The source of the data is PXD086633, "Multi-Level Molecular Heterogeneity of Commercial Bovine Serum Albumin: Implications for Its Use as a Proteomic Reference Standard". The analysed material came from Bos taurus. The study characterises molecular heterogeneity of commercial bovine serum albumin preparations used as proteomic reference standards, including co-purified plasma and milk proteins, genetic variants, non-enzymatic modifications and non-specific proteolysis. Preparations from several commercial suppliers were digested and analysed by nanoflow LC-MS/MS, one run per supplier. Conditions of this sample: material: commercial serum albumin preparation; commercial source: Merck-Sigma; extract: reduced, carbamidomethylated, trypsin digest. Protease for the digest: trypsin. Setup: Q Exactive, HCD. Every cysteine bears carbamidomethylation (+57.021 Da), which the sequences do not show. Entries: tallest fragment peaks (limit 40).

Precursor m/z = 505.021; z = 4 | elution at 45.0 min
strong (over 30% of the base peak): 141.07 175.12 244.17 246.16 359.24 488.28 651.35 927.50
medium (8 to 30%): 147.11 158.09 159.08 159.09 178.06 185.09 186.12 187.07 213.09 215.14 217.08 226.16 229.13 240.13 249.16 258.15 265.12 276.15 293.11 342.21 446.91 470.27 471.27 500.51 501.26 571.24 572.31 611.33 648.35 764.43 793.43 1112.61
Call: ADEKKFWGKYLYEIAR
Est. probability: 0.99
Theoretical neutral mass: 2016.0469 Da
Matched intensity: 68%
Neutral mass: 2016.055 Da
Stretches of unproven order: A1-D2, E3-K5, F6-W7, G8-K9
Peak assignments: y1 (175.12); y2 (246.16); y3 (359.24); y4 (488.28); y5 (651.35); y6 (764.43); y7 (927.50); y9 (1112.61); b2 (187.07); b5 (572.31); y1-NH3 (158.09); y2-NH3 (229.13); y3-NH3 (342.21); y4-H2O (470.27); a2 (159.08); prec-H2O^4 (500.51); GK internal (186.12); EK-H2O internal (240.13); EK internal (258.15); YE-CO internal (265.12); YE internal (293.11); imm. W (159.09)